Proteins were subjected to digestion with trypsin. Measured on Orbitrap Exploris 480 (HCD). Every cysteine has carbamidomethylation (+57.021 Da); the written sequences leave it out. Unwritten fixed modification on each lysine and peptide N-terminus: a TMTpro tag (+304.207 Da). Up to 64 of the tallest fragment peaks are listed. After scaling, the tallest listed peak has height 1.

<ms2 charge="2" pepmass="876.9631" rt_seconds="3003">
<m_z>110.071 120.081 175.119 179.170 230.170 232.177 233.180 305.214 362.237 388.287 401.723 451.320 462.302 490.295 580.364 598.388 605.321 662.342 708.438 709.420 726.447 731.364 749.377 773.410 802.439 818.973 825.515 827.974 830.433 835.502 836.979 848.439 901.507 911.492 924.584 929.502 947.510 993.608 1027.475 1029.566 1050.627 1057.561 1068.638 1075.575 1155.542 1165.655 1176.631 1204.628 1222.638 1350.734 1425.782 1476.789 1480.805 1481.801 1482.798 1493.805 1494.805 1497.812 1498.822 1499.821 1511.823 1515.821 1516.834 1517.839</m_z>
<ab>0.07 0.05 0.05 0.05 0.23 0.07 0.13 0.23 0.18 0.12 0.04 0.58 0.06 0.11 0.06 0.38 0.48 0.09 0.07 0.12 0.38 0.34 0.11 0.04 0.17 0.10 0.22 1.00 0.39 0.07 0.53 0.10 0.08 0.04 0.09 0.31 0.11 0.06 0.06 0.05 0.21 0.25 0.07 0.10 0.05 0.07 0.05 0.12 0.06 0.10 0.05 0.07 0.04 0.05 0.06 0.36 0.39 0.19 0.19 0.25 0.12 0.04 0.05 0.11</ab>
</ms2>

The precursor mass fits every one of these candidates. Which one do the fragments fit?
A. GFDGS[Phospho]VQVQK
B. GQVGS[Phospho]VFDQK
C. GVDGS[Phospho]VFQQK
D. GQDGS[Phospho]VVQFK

GQDGS[Phospho]VVQFK, listed as D. Series b and y, matched ions: 2 for A, 3 for B, 2 for C and 11 for D.

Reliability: 99%
Explained peaks: imm F (120.08) | intact tag (305.21) | b(1) (362.24) | y(1) (451.32) | a(2) (462.30) | b(2) (490.30) | y(2) (598.39) | b(3) (605.32) | b(4) (662.34) | y(3)-H2O (708.44) | y(3)-NH3 (709.42) | y(3) (726.45) | b(5)-H3PO4 (731.36) | y(4) (825.52) | prec-H3PO4²⁺ (827.97) | b(6)-H3PO4 (830.43) | y(5) (924.58) | b(7)-H3PO4 (929.50) | y(6)-H3PO4 (993.61) | b(7) (1027.48) | y(7)-H3PO4 (1050.63) | b(8)-H3PO4 (1057.56) | b(8) (1155.54) | y(8)-H3PO4 (1165.66) | b(9)-H3PO4 (1204.63)